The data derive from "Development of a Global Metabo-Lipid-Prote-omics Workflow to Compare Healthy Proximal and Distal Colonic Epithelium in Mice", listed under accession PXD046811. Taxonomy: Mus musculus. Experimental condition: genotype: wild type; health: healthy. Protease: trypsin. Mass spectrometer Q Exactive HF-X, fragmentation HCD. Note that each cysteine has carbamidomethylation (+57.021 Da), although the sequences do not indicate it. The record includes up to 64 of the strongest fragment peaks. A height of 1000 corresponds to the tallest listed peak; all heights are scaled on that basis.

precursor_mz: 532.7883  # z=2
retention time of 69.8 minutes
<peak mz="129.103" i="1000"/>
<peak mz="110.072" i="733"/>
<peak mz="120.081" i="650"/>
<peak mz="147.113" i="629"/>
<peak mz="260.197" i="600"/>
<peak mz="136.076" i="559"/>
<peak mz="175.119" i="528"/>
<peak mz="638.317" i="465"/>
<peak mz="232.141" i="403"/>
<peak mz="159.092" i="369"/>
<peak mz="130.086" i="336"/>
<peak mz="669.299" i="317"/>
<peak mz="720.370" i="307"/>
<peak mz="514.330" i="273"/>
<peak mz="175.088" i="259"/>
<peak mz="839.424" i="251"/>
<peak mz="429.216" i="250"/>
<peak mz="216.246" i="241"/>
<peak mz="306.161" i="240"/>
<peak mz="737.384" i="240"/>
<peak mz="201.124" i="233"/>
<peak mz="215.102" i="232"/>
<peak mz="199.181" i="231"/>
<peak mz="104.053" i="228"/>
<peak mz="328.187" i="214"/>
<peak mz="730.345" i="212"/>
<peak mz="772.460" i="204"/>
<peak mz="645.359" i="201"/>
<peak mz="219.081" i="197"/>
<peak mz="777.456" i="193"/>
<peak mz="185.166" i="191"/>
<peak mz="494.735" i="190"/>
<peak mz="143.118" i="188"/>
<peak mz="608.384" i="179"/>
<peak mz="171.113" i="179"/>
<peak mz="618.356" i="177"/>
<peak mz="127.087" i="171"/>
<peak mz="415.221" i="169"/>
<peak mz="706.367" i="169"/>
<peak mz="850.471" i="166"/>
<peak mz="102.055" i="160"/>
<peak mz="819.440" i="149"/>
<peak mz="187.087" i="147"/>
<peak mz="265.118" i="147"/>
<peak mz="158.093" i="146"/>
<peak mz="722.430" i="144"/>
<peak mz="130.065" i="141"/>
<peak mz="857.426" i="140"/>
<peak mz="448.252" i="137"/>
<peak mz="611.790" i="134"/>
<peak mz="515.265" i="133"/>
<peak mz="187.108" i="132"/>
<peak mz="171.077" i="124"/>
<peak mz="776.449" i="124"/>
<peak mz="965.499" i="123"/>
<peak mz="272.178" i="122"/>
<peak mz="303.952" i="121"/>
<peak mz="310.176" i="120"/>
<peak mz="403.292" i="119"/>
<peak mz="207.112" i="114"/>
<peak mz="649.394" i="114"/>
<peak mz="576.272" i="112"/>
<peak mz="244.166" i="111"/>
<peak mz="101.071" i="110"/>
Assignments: y1 = 147.113, y6 = 638.317, y7 = 737.384, y8 = 850.471, y9 = 965.499, b2 = 215.102, b3 = 328.187, y1-H2O = 129.103, y1-NH3 = 130.086, y7-NH3 = 720.370, b3-H2O = 310.176, a2 = 187.108, imm(M) = 104.053
Putative peptide: VDLVTMATSK (prob. 0.99)
Modifications: none
Elemental formula: C45H81N11O16S
Theoretical neutral mass: 1063.5583 Da
Explained intensity: 27%
Cleavages seen: 5 of 9
Taxon: Mus musculus
Measured neutral mass: 1063.562 Da